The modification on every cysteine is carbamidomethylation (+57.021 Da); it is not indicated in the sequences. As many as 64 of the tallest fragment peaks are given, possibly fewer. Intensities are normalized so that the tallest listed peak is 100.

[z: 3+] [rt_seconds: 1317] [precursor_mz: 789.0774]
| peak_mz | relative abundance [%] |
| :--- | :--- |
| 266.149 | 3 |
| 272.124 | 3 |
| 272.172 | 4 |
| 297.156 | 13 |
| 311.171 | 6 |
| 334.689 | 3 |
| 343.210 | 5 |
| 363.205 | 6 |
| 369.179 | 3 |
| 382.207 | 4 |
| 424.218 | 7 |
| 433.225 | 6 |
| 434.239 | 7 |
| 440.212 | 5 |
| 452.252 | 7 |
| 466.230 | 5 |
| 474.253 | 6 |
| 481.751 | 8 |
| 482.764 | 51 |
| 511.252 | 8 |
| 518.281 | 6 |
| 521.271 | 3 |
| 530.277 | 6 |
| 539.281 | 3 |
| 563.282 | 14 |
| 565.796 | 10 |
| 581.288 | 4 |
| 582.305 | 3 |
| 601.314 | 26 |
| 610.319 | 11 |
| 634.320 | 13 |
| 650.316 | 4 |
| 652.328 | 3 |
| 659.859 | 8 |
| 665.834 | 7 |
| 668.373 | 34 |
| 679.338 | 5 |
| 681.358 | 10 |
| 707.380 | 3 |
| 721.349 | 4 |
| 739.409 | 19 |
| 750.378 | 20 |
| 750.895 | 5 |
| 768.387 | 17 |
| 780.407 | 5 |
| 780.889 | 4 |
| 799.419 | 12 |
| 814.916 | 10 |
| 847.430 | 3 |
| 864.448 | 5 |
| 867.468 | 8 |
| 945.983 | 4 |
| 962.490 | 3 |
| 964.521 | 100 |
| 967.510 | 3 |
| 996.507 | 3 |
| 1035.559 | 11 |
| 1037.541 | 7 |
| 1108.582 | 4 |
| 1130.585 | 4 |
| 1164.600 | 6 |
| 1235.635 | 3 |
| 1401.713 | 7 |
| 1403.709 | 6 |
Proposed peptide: APAAAEVASPPPAAEAPQAPVEAPR 0.98
Modifications: none
Molecular formula: C104H165N29O34
Precursor mass error: +1.3 ppm
Matched intensity: 71%
Bonds covered: 17 of 24
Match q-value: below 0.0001
Protein match: Translation initiation factor IF-2 (infB, Q1DAM6)
Protein's organism: Myxococcus xanthus
Residues whose order the peaks leave open: A1-A4, P12-A13, P20-E22, P24-R25
Assigned peaks:
y2	272.172
y3	343.210
y6	668.373
y6 2+	334.689
y7	739.409
y8	867.468
y8 2+	434.239
y9	964.521
y9 2+	482.764
y10	1035.559
y10 2+	518.281
y11	1164.600
y12	1235.635
y15 2+	750.895
y16 2+	799.419
b4	311.171
b5	382.207
b6	511.252
b7	610.319
b8	681.358
b9	768.387
b11	962.490
b13	1130.585
b16	1401.713
y9-NH3 2+	474.253
b9-H2O	750.378
b10-H2O	847.430
internal PPA	266.149
internal AAE	272.124
internal APQ	297.156
internal PPPA	363.205
internal PAAE	369.179
internal PAAAE	440.212
internal PPAAE	466.230
internal PAAAEV	539.281
internal PPPAAE	563.282

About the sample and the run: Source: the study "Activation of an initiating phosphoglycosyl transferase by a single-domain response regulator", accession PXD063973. The sample derives from Myxococcus xanthus DK 1622. Conditions of this sample: strain: DK1622 background; material: cells. Digest: trypsin. Instrument: Orbitrap Exploris 480, HCD.